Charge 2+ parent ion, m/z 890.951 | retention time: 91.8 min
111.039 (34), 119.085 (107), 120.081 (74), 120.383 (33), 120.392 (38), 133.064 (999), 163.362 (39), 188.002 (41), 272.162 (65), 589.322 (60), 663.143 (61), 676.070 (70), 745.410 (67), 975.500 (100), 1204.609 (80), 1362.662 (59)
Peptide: TGLFSATQTEGVEELAK
Estimated probability: 90%
Formula: C77H125N19O29; Monoisotopic mass: 1779.8891 Da; Explained intensity: 23%; Bond coverage: 5 of 16; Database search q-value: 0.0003; Precursor neutral mass: 1779.887 Da; Residues the ladder does not order: T1-L3, F4-A6, T7-Q8, T9-E10, G11-V12, E13-K17
What each peak is: 120.081 [imm. F] | 272.162 [b3] | 589.322 [y5] | 745.410 [y7] | 975.500 [y9] | 1204.609 [y11]

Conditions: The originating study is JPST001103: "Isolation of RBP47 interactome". The sample was sourced from Arabidopsis thaliana. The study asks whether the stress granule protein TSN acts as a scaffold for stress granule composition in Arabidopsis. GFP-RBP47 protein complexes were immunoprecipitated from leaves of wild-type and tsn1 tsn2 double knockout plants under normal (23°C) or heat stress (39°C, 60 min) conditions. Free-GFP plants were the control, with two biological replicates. Sample conditions: material: leaf; extract: anti-GFP immunoprecipitate, on-bead tryptic digest. Proteins were subjected to digestion with trypsin. Which instrument? LTQ Orbitrap.